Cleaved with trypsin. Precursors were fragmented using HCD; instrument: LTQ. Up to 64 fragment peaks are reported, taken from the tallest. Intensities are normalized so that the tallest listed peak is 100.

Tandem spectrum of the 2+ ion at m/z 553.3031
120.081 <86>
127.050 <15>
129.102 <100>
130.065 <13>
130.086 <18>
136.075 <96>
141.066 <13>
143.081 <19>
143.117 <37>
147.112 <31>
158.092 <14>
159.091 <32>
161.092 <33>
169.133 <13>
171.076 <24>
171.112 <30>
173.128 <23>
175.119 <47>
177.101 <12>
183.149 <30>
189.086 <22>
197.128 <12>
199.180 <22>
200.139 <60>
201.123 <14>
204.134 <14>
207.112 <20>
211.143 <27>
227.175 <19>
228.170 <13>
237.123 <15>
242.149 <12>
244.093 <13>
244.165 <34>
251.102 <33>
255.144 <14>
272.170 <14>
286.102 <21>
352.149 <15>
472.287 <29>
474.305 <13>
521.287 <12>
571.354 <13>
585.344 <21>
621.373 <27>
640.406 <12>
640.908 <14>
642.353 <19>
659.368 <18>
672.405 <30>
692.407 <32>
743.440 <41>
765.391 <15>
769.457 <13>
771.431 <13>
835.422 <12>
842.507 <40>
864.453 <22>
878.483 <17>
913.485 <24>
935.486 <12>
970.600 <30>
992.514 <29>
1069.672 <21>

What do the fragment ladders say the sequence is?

The precursor at m/z 553.3031, charge 2+, has a neutral mass of 1104.592 Da.

y series, C-terminal end first, starting from the mass of water plus a proton (19.018):
y1 175.119: +156.101 = R
y ion 474.305: +299.186 = an unread stretch
y ion 621.373: +147.068 = F
y ion 692.407: +71.034 = A
y ion 864.453: +172.046 = D(+57.02)
y ion 935.486: +71.033 = A
y ion 992.514: +57.028 = G
Step from the final y ion to the whole peptide (MH+): 113.08 = L/I

Starting from a proton (1.007), the b series reads from the N-terminus:
b2 171.112: +170.105 = a gap that may be A + V, or G + L/I (this step gives no order)
b3 242.149: +71.037 = A

These singly charged ions give only part of the sequence: LGAD(+57.02)AF(299.186 Da)R. I and L are not distinguished.

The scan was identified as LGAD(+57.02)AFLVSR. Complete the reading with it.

- LVS: calculated 299.185, observed 299.186
Calculated mass 1104.593 Da; observed 1104.592 Da.

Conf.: 0.90
Fragment ions: 120.081 -> imm(F) | 143.117 -> a2 | 158.092 -> y1-NH3 | 171.112 -> b2 | 175.119 -> y1 | 242.149 -> b3 | 474.305 -> y4 | 621.373 -> y5 | 692.407 -> y6 | 864.453 -> y7 | 913.485 -> b9-H2O | 935.486 -> y8 | 992.514 -> y9